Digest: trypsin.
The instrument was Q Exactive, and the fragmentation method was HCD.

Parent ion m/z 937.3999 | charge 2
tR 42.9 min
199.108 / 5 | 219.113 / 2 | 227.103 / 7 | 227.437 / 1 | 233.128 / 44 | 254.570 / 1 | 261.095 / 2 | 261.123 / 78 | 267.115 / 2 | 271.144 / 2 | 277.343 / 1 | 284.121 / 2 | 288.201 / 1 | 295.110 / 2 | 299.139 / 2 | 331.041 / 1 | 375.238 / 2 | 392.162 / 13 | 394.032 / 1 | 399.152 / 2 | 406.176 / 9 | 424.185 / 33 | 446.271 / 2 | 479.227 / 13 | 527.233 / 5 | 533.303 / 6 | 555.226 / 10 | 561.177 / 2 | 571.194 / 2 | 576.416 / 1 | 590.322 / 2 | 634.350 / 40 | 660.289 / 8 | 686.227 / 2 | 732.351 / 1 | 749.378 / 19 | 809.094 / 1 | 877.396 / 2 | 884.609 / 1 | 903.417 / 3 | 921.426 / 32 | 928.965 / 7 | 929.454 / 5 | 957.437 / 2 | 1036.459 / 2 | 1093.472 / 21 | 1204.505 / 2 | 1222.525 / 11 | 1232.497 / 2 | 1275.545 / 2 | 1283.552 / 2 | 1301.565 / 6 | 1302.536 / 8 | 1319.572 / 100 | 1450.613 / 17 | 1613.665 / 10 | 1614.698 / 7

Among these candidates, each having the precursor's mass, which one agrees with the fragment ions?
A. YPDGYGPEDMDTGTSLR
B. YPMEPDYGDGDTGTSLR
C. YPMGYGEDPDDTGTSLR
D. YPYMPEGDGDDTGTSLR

Option D. b and y ion matches: 7 for A, 9 for B, 8 for C and 16 for D.

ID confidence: 99%
Interpreted peaks: 199.11 PE-CO internal, 227.10 PE internal, 233.13 a2, 261.12 b2, 267.12 YM-CO internal, 288.20 y2, 295.11 YM internal, 375.24 y3, 392.16 PYM internal, 399.15 PEGD internal, 406.18 b3-H2O, 424.19 b3, 527.23 a4, 533.30 y5, 555.23 b4, 634.35 y6, 660.29 y13^2+, 732.35 y7-NH3, 749.38 y7, 903.42 y9-H2O, 921.43 y9, 1036.46 y10, 1093.47 y11, 1204.51 y12-H2O, 1222.53 y12, 1301.57 y13-H2O, 1302.54 y13-NH3, 1319.57 y13, 1450.61 y14, 1613.67 y15